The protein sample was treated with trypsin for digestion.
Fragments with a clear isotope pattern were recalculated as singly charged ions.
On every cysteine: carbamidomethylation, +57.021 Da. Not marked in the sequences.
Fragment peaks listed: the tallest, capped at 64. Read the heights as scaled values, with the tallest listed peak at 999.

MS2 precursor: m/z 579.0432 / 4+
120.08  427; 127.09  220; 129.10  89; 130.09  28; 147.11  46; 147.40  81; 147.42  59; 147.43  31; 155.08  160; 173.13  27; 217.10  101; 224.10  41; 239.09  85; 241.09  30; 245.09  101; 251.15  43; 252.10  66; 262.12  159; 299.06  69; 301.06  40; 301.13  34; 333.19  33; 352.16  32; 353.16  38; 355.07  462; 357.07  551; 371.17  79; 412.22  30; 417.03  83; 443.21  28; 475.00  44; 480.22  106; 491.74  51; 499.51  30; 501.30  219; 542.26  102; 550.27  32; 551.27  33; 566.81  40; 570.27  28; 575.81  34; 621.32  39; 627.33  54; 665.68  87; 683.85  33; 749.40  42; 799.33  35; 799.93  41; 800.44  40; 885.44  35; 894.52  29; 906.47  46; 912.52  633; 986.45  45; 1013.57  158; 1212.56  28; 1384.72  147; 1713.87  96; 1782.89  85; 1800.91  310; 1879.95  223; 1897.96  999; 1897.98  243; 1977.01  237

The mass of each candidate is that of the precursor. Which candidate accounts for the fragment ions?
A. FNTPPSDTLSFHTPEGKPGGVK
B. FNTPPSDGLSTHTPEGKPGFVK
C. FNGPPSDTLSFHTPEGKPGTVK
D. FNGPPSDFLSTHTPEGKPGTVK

C, i.e. FNGPPSDTLSFHTPEGKPGTVK. Series b and y, matched ions: 3 for A, 4 for B, 14 for C and 12 for D.

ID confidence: 99%
Peaks accounted for: {"120.08": "imm F", "127.09": "internal GP-CO", "129.10": "y1-H2O", "130.09": "y1-NH3", "147.11": "y1", "155.08": "internal GP", "245.09": "b2-NH3", "251.15": "y5++", "262.12": "b2", "301.13": "b3-H2O", "412.22": "internal PEGK", "499.51": "y19++++", "501.30": "y5", "566.81": "y11-H2O++", "575.81": "y11++", "665.68": "y19+++", "683.85": "y13-H2O++", "749.40": "y14++", "799.33": "b8-NH3", "799.93": "y15++", "894.52": "y9-H2O", "912.52": "y9", "1013.57": "y10", "1384.72": "y13", "1713.87": "y16", "1782.89": "y17-H2O", "1800.91": "y17", "1879.95": "y18-H2O", "1897.96": "y18", "1977.01": "y19-H2O"}